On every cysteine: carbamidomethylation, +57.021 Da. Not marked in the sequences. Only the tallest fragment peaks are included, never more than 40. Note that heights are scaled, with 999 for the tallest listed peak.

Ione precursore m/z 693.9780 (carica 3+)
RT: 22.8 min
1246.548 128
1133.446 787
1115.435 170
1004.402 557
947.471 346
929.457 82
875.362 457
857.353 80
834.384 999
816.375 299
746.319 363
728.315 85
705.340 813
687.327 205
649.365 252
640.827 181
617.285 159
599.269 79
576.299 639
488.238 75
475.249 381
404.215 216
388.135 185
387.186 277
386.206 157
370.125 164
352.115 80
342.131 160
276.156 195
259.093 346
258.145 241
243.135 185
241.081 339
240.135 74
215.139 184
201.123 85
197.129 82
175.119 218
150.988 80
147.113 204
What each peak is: 147.113 [y1], 276.156 [y2], 404.215 [y3], 475.249 [y4], 576.299 [y5], 705.340 [y6], 834.384 [y7], 947.471 [y8], 488.238 [b4], 617.285 [b5], 746.319 [b6], 875.362 [b7], 1004.402 [b8], 1133.446 [b9], 1246.548 [b10], 258.145 [y2-H2O], 386.206 [y3-H2O], 387.186 [y3-NH3], 687.327 [y6-H2O], 816.375 [y7-H2O], 929.457 [y8-H2O], 599.269 [b5-H2O], 728.315 [b6-H2O], 857.353 [b7-H2O], 1115.435 [b9-H2O], 215.139 [internal-EL-CO], 241.081 [internal-EE-H2O], 243.135 [internal-EL], 259.093 [internal-EE], 370.125 [internal-EEE-H2O], 388.135 [internal-EEE]
Match: KTEEEEEEELEETAQEK (firm)
Modified residues: none
Elemental formula: C84H134N20O41
Calculated mass: 2078.9015 Da
Error: +5.1 ppm
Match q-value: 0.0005
From protein: U3 small nucleolar RNA-interacting protein 2 (Rrp9, Q91WM3)
Organism: Mus musculus
Observed mass: 2078.912 Da
Residues the ladder does not order: K1-E4

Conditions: Sampled organism(s): Mus musculus. The proteins underwent trypsin digestion. How were the spectra acquired? On Q Exactive, using HCD.